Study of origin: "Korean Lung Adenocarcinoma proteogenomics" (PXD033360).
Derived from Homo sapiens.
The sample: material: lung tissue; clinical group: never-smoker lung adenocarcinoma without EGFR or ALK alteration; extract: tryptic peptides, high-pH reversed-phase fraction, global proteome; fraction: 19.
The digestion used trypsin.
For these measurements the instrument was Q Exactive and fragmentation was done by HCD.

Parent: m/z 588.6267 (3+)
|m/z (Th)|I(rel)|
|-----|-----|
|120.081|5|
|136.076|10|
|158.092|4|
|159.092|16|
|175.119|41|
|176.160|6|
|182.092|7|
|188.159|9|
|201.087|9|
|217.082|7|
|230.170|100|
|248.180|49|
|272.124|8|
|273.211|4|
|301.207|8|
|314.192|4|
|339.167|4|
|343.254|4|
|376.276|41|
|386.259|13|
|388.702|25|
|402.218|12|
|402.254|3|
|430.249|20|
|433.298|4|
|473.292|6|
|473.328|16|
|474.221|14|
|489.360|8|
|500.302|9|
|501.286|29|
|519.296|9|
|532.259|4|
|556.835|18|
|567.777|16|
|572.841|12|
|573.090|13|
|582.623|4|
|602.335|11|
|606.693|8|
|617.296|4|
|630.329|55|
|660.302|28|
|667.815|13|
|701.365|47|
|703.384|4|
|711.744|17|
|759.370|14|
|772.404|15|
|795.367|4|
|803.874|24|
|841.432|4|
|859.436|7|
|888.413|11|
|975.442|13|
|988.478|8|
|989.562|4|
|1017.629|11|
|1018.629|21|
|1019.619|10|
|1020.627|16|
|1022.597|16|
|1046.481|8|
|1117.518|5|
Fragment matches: y1-NH3 158.09 | Imm-W 159.09 | y1 175.12 | int. EA 201.09 | int. SE 217.08 | whole tag 230.17 | int. AEA 272.12 | a1 273.21 | b1 301.21 | y2-NH3 314.19 | y4++ 339.17 | y5++ 388.70 | a2 402.25 | b2 430.25 | a3 473.29 | y3-NH3 474.22 | b3 501.29 | y8++ 532.26 | y9++ 567.78 | precursor-H2O+++ 582.62 | a4 602.34 | b4 630.33 | y4-NH3 660.30 | y11++ 667.82 | b5 701.37 | y5-NH3 759.37 | b6 772.40 | b7-H2O 841.43 | b7 859.44 | y6-NH3 888.41 | y7-NH3 975.44 | b8 988.48 | y8-NH3 1046.48 | y9-NH3 1117.52
Sequence: (tmt)-AEAEAASEVWC(cam)RR - near certain
PTMs: a TMT 6/10/11-plex tag on the N-terminus and carbamidomethylation on C11
Elemental formula: C71[13C]4H119N22[15N]O24S
Precursor error: -2.3 ppm
Intensity explained: 60%
Bonds covered: 10 of 12
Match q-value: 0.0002
Protein: Arf-GAP domain and FG repeat-containing protein 2 (AGFG2, O95081)
Position in protein: 20-32
Species: Homo sapiens